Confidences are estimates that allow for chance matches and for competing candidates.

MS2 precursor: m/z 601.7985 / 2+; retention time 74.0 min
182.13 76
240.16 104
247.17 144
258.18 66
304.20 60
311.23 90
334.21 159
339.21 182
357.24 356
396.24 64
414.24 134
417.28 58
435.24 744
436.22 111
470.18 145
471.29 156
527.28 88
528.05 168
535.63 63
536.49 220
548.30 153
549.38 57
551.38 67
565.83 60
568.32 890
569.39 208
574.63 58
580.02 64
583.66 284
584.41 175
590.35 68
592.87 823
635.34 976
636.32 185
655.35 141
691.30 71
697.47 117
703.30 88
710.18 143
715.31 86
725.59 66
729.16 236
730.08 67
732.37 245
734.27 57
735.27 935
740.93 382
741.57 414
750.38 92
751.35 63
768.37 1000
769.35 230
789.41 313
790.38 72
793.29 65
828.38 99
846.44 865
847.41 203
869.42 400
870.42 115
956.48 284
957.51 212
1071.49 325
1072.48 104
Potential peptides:
1) EQVGGPSLTSDL	very high
Chemical formula: C50H83N13O21 | Error: -0.2 ppm | Matched intensity: 70% | Cleavages seen: 10 of 11 | Source protein: Vitronectin (VTN, P04004) | Position in protein: 91-102 | Specificity: one end was not made by the enzyme
Labelled peaks: 240.16 b2-H2O, 247.17 y2, 258.18 b2, 334.21 y3, 339.21 b3-H2O, 357.24 b3, 396.24 b4-H2O, 414.24 b4, 417.28 y4-H2O, 435.24 y4, 436.22 y4 13C, 471.29 b5, 548.30 y5, 549.38 y5 13C, 551.38 b6-NH3, 568.32 b6, 569.39 b6 13C, 592.87 parent-H2O(2+), 635.34 y6, 636.32 y6 13C, 655.35 b7, 732.37 y7, 750.38 b8-H2O, 768.37 b8, 769.35 b8 13C, 789.41 y8, 790.38 y8 13C, 828.38 y9-H2O, 846.44 y9, 847.41 y9 13C, 869.42 b9, 870.42 b9 13C, 956.48 b10, 957.51 b10 13C, 1071.49 b11, 1072.48 b11 13C

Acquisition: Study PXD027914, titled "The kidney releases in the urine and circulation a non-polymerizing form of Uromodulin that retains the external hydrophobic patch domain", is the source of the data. Species of origin: Homo sapiens. Recorded for this sample: method: Orbitrap Fusion Lumos, chymotrypsin digest, CID. Enzymatic digestion was performed using chymotrypsin. The peptide ions were fragmented by CID. MS2 resolution: low (0.5 m/z tolerance).